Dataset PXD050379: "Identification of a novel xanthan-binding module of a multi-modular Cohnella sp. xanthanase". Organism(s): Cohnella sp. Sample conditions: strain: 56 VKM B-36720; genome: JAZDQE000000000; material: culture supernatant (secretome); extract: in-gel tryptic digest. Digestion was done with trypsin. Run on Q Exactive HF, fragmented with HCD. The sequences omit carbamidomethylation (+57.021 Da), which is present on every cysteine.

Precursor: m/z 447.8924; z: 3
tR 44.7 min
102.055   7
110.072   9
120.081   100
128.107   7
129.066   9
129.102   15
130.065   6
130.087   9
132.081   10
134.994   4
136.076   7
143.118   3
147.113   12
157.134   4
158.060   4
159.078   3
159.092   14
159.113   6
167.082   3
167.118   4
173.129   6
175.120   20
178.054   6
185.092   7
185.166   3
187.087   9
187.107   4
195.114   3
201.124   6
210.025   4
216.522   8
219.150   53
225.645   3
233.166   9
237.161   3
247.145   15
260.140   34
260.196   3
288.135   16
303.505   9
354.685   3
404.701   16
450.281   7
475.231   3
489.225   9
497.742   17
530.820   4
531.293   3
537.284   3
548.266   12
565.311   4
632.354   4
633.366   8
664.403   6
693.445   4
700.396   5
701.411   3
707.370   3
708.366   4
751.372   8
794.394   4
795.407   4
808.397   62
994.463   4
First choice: FVTWGGEDFKR, probability 99%
PTMs: none
Elemental formula: C63H88N16O17
Error: +3.0 ppm
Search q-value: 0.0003
Measured neutral mass: 1340.655 Da
Ion assignments:
102.055: immonium E
120.081: immonium F
159.092: immonium W
173.129: internal VT-CO
175.120: y1
201.124: internal VT
219.150: a2
225.645: y3++
247.145: b2
260.140: internal TW-CO
288.135: internal TW
404.701: y7++
450.281: y3
489.225: y8-NH3++
497.742: y8++
548.266: y9++
565.311: y4
751.372: y6
808.397: y7